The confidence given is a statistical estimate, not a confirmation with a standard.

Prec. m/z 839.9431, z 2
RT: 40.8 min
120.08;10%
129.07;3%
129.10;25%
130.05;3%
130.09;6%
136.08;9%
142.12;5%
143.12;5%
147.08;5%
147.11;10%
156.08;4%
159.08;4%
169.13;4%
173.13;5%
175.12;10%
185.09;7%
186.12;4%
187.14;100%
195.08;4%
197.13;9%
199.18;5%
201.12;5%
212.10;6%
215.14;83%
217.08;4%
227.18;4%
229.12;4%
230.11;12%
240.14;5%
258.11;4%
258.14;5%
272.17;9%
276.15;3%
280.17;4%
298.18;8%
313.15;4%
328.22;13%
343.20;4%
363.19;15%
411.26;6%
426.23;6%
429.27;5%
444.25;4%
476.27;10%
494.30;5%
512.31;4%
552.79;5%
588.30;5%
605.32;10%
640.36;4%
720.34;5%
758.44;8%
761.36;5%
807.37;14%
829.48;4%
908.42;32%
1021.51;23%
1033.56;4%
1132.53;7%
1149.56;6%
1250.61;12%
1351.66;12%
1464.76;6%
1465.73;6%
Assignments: 187.14 (a2), 215.14 (b2), 908.42 (y8), 129.10 (y1-H2O), 1021.51 (y9), 363.19 (y3), 807.37 (y7), 328.22 (b3), 1250.61 (y11), 230.11 (int. TQ), 1351.66 (y12), 476.27 (y4), 147.11 (y1), 605.32 (y5), 197.13 (b2-H2O), 1132.53 (y10-NH3), 411.26 (b4-H2O), 130.09 (y1-NH3), 1149.56 (y10), 212.10 (int. TQ-H2O), 1464.76 (y13), 201.12 (int. LS), 199.18 (int. IL-CO), 720.34 (y6), 258.14 (y2-H2O), 429.27 (b4), 173.13 (int. LS-CO), 343.20 (int. TQL), 640.36 (b6-H2O), 512.31 (b5-H2O), 444.25 (int. LTTQ), 217.08 (int. SE), 227.18 (int. IL), 276.15 (y2)
Putative IDs:
1. TILTTQLTSDELSEK	confident, 99%
Elemental formula: C71H123N17O29
Share of listed intensity explained: 74%
Precursor neutral mass: 1677.872 Da
Residues the ladder does not order: T1-I2

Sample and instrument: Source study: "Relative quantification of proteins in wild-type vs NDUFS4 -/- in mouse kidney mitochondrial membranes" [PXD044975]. Source species: Mus musculus. Recorded for this sample: material: kidney mitochondrial membranes; genotype: Ndufs4 knockout (-/-); health: Leigh syndrome model; time: age 4-5 weeks. Proteins were subjected to digestion with trypsin. Note that the data were acquired on Q Exactive HF with HCD fragmentation.